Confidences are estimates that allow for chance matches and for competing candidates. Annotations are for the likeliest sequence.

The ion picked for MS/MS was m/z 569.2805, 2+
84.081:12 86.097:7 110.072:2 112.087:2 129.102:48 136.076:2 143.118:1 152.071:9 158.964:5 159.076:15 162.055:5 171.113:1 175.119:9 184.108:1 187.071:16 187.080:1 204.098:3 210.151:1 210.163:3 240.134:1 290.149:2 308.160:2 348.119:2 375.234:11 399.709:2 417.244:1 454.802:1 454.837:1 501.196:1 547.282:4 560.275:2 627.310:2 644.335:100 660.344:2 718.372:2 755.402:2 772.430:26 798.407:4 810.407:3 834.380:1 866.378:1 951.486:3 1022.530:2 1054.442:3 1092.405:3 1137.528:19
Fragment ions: no assignments
Candidate peptides: no peptide assigned
Observed mass: 1136.546 Da

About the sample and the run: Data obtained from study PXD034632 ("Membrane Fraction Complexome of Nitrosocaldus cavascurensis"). This sample is of Candidatus Nitrosocaldus cavascurensis origin. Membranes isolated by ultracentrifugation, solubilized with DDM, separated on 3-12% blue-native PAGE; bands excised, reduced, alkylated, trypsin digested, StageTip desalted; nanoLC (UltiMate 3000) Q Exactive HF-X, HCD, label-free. Experimental condition: material: cell membrane fraction; medium: freshwater medium with 1 mM ammonium chloride and 1 mM pyruvate; setting: bioreactor batch culture at 68 °C, pH 7.0; extract: n-dodecyl-beta-D-maltoside solubilized membrane proteins, blue-native PAGE gel bands. enzyme=trypsin. Fragments with a clear isotope pattern were recalculated as singly charged ions.